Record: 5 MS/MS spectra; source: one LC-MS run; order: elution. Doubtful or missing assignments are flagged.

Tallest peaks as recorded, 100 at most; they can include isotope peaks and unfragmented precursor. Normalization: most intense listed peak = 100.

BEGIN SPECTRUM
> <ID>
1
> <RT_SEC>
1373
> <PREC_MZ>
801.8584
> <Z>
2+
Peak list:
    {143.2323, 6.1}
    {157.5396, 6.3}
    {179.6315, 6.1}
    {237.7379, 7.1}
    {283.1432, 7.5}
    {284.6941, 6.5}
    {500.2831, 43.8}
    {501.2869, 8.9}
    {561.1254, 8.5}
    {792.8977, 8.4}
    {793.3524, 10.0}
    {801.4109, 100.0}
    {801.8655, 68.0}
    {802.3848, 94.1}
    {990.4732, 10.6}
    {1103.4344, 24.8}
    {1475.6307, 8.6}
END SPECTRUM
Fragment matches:
  500.2831 y5
  1103.4344 b9
  793.3524 parent-NH3²⁺
  801.8655 parent²⁺
  501.2869 y5 M+1
First choice: KEEDEEEDVPGQAK, 0.60 or another sequence or form, 0.40

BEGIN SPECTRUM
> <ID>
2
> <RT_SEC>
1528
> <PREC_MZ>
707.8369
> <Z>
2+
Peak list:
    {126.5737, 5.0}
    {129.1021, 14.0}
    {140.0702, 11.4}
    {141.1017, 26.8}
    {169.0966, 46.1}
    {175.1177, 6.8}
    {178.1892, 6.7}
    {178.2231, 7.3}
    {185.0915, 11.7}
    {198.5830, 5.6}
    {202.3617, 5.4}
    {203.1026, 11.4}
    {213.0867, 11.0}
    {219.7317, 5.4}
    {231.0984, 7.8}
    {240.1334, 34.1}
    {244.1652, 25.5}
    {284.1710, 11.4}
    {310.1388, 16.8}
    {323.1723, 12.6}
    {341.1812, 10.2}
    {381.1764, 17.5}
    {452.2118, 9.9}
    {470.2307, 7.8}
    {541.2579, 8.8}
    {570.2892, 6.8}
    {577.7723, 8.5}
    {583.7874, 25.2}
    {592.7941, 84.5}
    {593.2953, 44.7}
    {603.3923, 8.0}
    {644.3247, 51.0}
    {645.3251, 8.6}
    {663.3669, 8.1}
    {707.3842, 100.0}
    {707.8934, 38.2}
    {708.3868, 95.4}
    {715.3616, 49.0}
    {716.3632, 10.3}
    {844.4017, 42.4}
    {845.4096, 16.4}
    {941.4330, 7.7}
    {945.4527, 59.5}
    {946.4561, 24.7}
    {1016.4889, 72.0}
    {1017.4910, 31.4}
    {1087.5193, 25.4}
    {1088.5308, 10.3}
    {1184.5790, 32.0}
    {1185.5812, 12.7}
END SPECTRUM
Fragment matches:
  244.1652 y2 +PK
  644.3247 y6
  715.3616 y7 +A
  844.4017 y8 +E
  945.4527 y9 +T
  1016.4889 y10 +A
  1087.5193 y11 +A
  1184.5790 y12 +P
  592.7941 y12²⁺
  231.0984 b2 +ET
  129.1021 y1-H2O
  583.7874 y12-H2O²⁺
  213.0867 b2-H2O
  310.1388 b3-H2O
  381.1764 b4-H2O
  452.2118 b5-H2O
  203.1026 a2
  141.1017 PA-CO internal
  169.0966 PA internal
  240.1334 PAA internal
  341.1812 TPAA internal
  541.2579 PAATEA internal
  593.2953 y12²⁺ M+1
  645.3251 y6 M+1
  716.3632 y7 M+1
  845.4096 y8 M+1
  946.4561 y9 M+1
  1017.4910 y10 M+1
  1088.5308 y11 M+1
  1185.5812 y12 M+1
First choice: ETPAATEAPS[+27.9949]STPK, 0.40 or ETPAATEAPSS[+27.9949]TPK, 0.40 or ETPAATEAPSST[+27.9949]PK, 0.10

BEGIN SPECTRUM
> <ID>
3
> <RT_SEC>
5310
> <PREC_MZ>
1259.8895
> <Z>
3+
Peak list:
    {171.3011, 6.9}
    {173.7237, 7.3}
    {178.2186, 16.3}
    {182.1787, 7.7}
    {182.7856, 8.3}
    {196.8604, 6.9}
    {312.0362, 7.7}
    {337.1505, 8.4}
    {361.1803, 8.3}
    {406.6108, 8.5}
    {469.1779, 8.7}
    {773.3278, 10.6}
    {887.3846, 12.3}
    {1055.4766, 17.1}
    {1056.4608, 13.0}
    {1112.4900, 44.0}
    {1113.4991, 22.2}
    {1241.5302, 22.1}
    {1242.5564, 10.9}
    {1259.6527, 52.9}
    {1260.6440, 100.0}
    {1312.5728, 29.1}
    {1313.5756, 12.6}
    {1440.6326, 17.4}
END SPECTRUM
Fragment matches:
  361.1803 y3 +EGR
  887.3846 y9
  1112.4900 y12 +GPA
  1241.5302 y13 +E
  1312.5728 y14 +A
  1440.6326 y15 +Q
  773.3278 b8
  1055.4766 b12
  1113.4991 y12 M+1
  1313.5756 y14 M+1
First choice: VGDSVDAEGPAGDSVDAEGPLGDNIQAEGPAGD[-18.0106]SVDAEGR, 0.15 or VGDSVDAEGPAGDSVDAEGPLGDNIQAEGPAGDSVD[-18.0106]AEGR, 0.15 or VGDSVDAEGPAGDSVDAEGPLGDNIQAEGPAGDS[-18.0106]VDAEGR, 0.05 or another sequence or form, 0.65

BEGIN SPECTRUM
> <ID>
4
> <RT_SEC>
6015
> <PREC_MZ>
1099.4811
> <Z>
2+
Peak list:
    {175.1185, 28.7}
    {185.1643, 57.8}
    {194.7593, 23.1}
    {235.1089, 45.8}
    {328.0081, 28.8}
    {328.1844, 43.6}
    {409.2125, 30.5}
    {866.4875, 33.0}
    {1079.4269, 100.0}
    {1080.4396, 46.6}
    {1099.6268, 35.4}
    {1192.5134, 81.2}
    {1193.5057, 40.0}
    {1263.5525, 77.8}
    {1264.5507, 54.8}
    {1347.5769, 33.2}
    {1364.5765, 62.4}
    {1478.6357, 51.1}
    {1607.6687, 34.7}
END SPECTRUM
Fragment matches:
  175.1185 y1 +R
  1364.5765 y13
  1607.6687 y15 +NE
  1192.5134 b10
  1347.5769 y13-NH3
First choice: VKC[+57.0215]MANEVMEDPGQGSSMAR isolated at M+1, 0.60 or another sequence or form, 0.40

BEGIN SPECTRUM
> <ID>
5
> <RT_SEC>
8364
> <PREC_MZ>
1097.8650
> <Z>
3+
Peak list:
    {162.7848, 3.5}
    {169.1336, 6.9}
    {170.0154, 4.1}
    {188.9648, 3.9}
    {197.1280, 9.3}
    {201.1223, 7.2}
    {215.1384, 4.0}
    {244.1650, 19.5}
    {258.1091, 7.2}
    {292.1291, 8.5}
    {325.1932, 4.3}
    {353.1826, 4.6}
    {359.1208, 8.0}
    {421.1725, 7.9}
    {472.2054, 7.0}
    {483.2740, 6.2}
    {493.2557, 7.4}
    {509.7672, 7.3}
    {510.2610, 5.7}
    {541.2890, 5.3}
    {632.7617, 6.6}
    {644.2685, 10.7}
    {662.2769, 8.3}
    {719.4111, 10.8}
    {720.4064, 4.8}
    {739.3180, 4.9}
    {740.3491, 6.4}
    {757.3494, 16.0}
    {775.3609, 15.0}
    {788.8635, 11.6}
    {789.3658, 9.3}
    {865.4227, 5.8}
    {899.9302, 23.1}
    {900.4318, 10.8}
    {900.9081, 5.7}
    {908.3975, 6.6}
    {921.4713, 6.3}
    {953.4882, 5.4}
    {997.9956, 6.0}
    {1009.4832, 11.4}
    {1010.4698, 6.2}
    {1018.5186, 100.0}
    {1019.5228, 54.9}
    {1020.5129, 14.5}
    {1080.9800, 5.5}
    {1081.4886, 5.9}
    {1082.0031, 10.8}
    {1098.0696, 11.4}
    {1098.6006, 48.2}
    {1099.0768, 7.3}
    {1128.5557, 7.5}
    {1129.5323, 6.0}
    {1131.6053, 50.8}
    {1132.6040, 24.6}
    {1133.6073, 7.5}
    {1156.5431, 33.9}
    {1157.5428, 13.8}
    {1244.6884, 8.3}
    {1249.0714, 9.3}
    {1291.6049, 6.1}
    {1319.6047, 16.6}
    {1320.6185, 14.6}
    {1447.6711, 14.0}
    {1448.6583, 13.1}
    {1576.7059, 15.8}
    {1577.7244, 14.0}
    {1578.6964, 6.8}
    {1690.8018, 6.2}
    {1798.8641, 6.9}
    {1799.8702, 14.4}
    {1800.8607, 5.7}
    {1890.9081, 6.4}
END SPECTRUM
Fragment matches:
  244.1650 y2 +PK
  719.4111 y7
  921.4713 y9 +SD
  1018.5186 y10 +P
  509.7672 y10²⁺
  1131.6053 y11 +L
  1244.6884 y12 +I
  483.2740 b4
  865.4227 b8
  1009.4832 b10 +SG
  1156.5431 b11 +F
  1319.6047 b12 +Y
  1447.6711 b13 +Q
  1576.7059 b14 +E
  788.8635 b14²⁺
  1128.5557 b20-H2O²⁺
  1291.6049 a12
  197.1280 TL-H2O internal
  201.1223 LS internal
  215.1384 TL internal
  258.1091 QE internal
  292.1291 YQ internal
  359.1208 DEN internal
  421.1725 YQE internal
  472.2054 IDEN internal
  789.3658 b14²⁺ M+1
  1019.5228 y10 M+1
  1132.6040 y11 M+1
  1133.6073 y11 M+2
  1157.5428 b11 M+1
  1320.6185 b12 M+1
First choice: VFVHGD[-18.0106]DLSGFYQEIDENILPSDFGGTLPK, 0.20 or VFVHGDD[-18.0106]LSGFYQEIDENILPSDFGGTLPK, 0.20 or another sequence or form, 0.60

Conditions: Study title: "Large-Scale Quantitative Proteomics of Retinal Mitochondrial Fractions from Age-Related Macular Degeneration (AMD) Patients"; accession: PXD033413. The biological source of the sample is Homo sapiens. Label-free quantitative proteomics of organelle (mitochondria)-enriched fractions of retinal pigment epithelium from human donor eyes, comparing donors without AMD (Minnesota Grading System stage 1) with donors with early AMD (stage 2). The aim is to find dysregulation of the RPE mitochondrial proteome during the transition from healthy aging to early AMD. RPE pellets freeze/thawed, differential centrifugation to organelle-enriched fraction; surfactant cocktail extraction, precipitation, on-pellet tryptic digestion; nano-LC (65 cm C18, 180 min) Orbitrap Fusion Lumos DDA, HCD, 240k MS1 (IonStar label-free). Conditions of this sample: material: retinal pigment epithelium, organelle-enriched fraction; clinical group: no AMD (Minnesota Grading System stage 1). Cleavage enzyme: trypsin. Instrument used: Orbitrap Fusion Lumos.